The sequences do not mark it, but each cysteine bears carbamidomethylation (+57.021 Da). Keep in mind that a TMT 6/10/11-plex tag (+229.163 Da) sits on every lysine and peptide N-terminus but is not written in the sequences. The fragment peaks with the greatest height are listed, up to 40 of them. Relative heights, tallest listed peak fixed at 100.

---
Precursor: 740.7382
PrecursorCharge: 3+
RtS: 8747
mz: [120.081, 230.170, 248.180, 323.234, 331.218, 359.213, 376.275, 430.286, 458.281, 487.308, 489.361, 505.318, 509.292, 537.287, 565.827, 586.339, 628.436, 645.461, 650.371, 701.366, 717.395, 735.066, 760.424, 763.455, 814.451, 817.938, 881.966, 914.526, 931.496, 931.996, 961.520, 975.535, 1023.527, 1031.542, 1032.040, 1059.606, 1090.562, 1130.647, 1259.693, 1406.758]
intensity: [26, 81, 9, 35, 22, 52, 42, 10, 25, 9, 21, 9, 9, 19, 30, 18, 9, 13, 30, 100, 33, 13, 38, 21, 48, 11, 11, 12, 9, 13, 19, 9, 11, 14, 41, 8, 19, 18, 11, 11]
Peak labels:
376.28	y1
489.36	y2
645.46	y3
323.23	y3^2
1059.61	y7
1130.65	y8
565.83	y8^2
1259.69	y9
1406.76	y10
760.42	y11^2
817.94	y12^2
881.97	y13^2
931.50	y14^2
359.21	b1
458.28	b2
586.34	b3
701.37	b4
814.45	b5
961.52	b6
1090.56	b7
628.44	y3-17
914.53	y6-17
331.22	a1
430.29	a2
735.07	parent-17^3
120.08	imm F
230.17	whole tag
932.00	y14^2 iso1
Candidate: EVQDLFEAQGNDRLK - 0.99
Modifications: only the fixed ones | Molecular formula: C91[13C]8H160N24[15N]2O31 | Calculated monoisotopic mass: 2219.1952 Da | Precursor mass error: -1.1 ppm | Explained intensity: 77% | Species: Homo sapiens | Measured neutral mass: 2219.193 Da | Stretches of unproven order: Q9-D12

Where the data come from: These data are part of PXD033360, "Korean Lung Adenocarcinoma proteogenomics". The sample derives from Homo sapiens. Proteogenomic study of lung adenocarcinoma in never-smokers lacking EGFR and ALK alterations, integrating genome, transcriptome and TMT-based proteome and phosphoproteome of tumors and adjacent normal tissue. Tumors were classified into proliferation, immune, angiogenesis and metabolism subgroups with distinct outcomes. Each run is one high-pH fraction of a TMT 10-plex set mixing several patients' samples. Sample details: material: lung tissue; clinical group: never-smoker lung adenocarcinoma without EGFR or ALK alteration; extract: tryptic peptides, high-pH reversed-phase fraction, global proteome; fraction: 10. Proteolysis: trypsin. The spectra come from Q Exactive, and fragmentation was by HCD.